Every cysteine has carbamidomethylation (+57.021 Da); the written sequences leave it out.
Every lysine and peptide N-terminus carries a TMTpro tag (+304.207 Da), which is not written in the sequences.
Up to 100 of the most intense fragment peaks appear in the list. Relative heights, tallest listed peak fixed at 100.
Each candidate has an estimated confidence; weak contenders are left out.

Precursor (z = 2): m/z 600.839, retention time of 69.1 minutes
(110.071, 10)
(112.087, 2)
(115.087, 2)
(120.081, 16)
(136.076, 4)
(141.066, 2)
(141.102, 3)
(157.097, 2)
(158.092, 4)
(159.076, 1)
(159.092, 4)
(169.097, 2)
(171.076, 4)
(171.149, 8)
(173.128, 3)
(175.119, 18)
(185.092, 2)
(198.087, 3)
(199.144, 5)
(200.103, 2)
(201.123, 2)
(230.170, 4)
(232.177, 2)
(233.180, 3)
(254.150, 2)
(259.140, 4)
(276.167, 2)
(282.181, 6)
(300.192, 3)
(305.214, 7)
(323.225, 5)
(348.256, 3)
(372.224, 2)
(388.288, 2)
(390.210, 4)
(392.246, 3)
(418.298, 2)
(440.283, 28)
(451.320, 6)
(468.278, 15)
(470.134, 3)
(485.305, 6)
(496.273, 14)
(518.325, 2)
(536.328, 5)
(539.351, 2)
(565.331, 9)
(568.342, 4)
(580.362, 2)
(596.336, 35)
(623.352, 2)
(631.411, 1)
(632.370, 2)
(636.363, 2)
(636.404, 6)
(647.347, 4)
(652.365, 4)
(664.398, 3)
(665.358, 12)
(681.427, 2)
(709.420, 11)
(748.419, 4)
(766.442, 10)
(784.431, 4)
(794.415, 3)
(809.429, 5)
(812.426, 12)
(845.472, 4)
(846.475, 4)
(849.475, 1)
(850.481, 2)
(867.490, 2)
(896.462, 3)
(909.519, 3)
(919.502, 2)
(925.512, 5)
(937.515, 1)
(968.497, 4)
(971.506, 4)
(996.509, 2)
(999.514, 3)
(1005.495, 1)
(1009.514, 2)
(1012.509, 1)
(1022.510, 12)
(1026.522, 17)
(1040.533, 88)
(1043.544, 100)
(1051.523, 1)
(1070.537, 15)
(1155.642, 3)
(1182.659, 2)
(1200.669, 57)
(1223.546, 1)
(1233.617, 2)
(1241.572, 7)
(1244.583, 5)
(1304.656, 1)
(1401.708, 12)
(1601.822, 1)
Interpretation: SWSFLTR
Certainty: high
Other candidates: nothing close
Molecular formula: C50[13C]7H86N12[15N]2O14; Calculated monoisotopic mass: 1199.6623 Da; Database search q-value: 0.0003; Observed mass: 1199.663 Da; Stretches of unproven order: none
Ions assigned: {"1200.669": "prec", "175.119": "y1", "120.081": "F immonium", "812.426": "b4", "665.358": "b3", "305.214": "whole tag", "925.512": "b5", "809.429": "y6", "259.140": "y2-17", "647.347": "b3-18", "158.092": "y1-17", "784.431": "a4", "159.092": "W immonium", "794.415": "b4-18", "392.246": "b1", "623.352": "y5", "112.087": "R-17 immonium", "372.224": "y3-17", "276.167": "y2"}

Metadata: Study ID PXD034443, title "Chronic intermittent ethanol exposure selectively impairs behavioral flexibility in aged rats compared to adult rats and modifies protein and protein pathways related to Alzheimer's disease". The material is from Rattus norvegicus. Conditions of this sample: material: hippocampus; time: aged (70 weeks old at start); tmt mix: ethanol gavage and water gavage rats; fraction: 18. The digesting enzyme was trypsin. Data acquired on Q Exactive HF.